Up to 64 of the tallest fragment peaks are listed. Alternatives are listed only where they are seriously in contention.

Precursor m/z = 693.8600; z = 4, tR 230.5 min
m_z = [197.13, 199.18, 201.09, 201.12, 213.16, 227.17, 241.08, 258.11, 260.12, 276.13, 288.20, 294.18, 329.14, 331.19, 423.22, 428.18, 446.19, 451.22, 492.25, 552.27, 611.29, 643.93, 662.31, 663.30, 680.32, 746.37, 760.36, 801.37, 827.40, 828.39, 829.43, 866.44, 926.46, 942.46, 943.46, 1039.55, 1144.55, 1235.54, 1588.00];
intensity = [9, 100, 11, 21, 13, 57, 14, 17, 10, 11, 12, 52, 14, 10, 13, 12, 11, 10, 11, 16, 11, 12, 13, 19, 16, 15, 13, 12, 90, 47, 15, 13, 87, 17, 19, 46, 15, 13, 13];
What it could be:
1. LLSATGESEKQFQEAIIVFQEEFK selected as M+1 [0.90]
Modified residues: none
Formula: C126H195N29O41
Calculated monoisotopic mass: 2770.4065 Da
Residues whose order the peaks leave open: S3-I16, F23-K24
Peak labels: a2 199.18 | y6 827.40 | y7 926.46 | b2 227.17 | y2 294.18 | y8 1039.55 | int LS 201.12 | y5-NH3 663.30 | int QE 258.11 | y5 680.32 | y4 552.27 | int QEA 329.14 | y5-H2O 662.31 | y3 423.22 | int IV 213.16 | int EA 201.09 | int QF 276.13 | int SAT 260.12

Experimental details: Source organism: Homo sapiens. The sample: material: colon mucosa biopsy (sigmoid); clinical group: ulcerative colitis (non-inflamed tissue); method: nanoLC C18, Q Exactive Plus, positive DDA, label-free. Proteolysis: trypsin. These are HCD spectra.